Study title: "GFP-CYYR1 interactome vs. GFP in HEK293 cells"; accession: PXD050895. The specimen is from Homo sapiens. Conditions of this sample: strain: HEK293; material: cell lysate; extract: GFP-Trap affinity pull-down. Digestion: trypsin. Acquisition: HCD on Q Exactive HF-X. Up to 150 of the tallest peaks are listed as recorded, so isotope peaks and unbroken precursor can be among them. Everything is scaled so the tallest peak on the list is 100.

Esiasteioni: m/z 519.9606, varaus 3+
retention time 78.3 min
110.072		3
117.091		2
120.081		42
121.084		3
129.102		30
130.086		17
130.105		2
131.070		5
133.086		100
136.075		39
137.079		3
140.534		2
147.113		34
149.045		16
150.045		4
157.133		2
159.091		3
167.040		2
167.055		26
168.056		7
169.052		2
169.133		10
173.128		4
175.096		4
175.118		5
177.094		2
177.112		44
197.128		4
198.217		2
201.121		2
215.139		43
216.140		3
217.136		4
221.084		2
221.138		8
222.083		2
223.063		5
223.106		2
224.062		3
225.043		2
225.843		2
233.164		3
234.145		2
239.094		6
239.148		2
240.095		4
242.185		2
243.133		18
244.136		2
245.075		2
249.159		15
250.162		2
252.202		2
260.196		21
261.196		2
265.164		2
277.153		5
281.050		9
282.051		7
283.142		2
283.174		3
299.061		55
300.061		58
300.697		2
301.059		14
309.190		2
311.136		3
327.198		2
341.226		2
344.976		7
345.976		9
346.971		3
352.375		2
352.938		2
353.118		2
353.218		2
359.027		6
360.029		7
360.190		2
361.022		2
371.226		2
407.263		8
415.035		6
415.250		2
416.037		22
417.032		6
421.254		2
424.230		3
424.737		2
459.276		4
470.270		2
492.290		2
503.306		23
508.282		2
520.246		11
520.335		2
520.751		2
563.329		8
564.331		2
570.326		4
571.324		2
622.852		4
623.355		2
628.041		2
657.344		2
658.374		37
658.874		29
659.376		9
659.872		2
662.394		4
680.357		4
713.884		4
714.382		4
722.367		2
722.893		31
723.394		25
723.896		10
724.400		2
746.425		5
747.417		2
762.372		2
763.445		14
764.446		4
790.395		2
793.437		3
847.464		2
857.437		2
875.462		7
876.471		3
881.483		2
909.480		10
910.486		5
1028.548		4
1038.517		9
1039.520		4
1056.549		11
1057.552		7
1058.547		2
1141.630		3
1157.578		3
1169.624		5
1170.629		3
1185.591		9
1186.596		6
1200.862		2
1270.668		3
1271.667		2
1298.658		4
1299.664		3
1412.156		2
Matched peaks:
147.113 y1+ +K
260.196 y2+ +L
407.263 y3+ +F
570.326 y4+ +Y
622.852 y9++
658.374 y10++ +A
722.893 y11++ +E
243.133 b2+ +LE
875.462 b7+
129.102 y1-H2O+
130.086 y1-NH3+
242.185 y2-H2O+
277.153 y4-NH3++
713.884 y11-H2O++
283.174 b5-H2O++
215.139 a2+
847.464 a7+
341.226 internal-ALR
470.270 internal-EALR
120.081 Imm-F
136.075 Imm-Y
121.084 Imm-F isotope
130.105 y1-H2O+ isotope
137.079 Imm-Y isotope
216.140 a2+ isotope
244.136 b2+ isotope
571.324 y4+ isotope
623.355 y9++ isotope
658.874 y10++ isotope
659.376 y10++ 2nd isotope
659.872 y10++ 3rd isotope
714.382 y11-H2O++ isotope
723.394 y11++ isotope
723.896 y11++ 2nd isotope
724.400 y11++ 3rd isotope
876.471 b7+ isotope
Matches:
1. LEALREYLYFLK	99%
Chemical formula: C76H116N16O19 | Theoretical neutral mass: 1556.8603 Da | Intensity explained: 37% | Bond coverage: 8 of 11 | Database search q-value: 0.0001 | Protein: Keratin, type II cytoskeletal 78 (KRT78, Q8N1N4) | Protein positions: 236-247 | Taxon: Homo sapiens | Neutral mass: 1556.860 Da